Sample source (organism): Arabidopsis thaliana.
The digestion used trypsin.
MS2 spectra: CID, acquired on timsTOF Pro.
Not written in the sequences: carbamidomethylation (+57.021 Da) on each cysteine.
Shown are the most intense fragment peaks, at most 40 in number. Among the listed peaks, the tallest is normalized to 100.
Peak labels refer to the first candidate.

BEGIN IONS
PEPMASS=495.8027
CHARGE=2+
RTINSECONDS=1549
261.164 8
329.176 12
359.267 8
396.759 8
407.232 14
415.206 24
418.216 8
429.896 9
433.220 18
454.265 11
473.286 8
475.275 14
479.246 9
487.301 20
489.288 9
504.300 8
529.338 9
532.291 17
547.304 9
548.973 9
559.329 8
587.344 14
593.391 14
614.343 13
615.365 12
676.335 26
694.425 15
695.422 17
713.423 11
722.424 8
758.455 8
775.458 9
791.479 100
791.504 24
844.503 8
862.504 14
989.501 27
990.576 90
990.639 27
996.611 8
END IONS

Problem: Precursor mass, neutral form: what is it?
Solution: 989.591 Da, calculated as (m/z − 1.00728) × 2.

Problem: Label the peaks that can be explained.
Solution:
y3+: 359.267
y6+: 694.425
y7+: 791.479
y8+: 862.504
b8+: 844.503
b6-H2O+: 614.343
precursor-NH3++: 487.301

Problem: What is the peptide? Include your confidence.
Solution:
- KAPTSFVLK | 99%

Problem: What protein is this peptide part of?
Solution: Vacuolar membrane protease (At5g20655, Q0WVZ7), residues 838 to 846; the same sequence is also encoded elsewhere (other genes: 3).

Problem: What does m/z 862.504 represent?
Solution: m/z: 862.504 | Ion: y8+ | Description: the last 8 residues (APTSFVLK), charge 1+

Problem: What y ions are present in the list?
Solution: y3, y6, y7 and y8.